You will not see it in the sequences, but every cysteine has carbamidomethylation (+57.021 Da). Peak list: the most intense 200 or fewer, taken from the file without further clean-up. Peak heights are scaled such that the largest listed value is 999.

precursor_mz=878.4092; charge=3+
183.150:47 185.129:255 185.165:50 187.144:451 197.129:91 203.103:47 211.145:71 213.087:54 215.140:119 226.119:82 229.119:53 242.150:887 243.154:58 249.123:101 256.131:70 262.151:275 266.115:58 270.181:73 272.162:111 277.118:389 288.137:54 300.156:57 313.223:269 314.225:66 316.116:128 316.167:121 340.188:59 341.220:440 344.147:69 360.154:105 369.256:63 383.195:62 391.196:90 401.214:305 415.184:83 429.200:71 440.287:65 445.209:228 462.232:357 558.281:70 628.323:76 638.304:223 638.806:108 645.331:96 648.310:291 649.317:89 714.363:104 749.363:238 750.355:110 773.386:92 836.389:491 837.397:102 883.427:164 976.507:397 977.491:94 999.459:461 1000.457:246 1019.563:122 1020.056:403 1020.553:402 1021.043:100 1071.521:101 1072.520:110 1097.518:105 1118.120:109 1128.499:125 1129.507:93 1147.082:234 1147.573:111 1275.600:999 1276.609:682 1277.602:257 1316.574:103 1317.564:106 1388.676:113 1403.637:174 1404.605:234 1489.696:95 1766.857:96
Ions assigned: y2 +SR = 262.151, y3 +E = 391.196, y4 +A = 462.232, y5 +W = 648.310, y6 +T = 749.363, y7 +S = 836.389, y8 +Y = 999.459, y9 +E = 1128.499, y11 +ST = 1316.574, b2 +AL = 185.129, b3 +S = 272.162, y4-17 = 445.209, int. SPA = 256.131, int. PAF = 316.167, y5 iso1 = 649.317, y7 iso1 = 837.397, y8 iso1 = 1000.457, y9 iso1 = 1129.507
Ranking:
1) ALSPAFELSQWSSTEYSTWAESR	0.99
Monoisotopic mass: 2632.2082 Da
Explained intensity: 26%
Species: Mus musculus
Neutral mass: 2632.206 Da
Order not shown by the fragments: A1-L2, P4-S12, S13-T14, S22-R23

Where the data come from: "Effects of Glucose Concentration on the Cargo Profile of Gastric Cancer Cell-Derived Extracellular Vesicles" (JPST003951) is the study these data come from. Organism: Mus musculus. The study asks how glucose availability shapes the cargo of extracellular vesicles released by gastric cancer cells. GAN-KP mouse gastric cancer cells were cultured in normal glucose, high glucose or long-term high glucose (a model of chronic diabetes), and EVs from the conditioned media were profiled by proteomics and transcriptomics. Experimental condition: strain: GAN-KP gastric cancer cells; material: extracellular vesicles from conditioned medium. The digestion used trypsin. MS used: Q Exactive.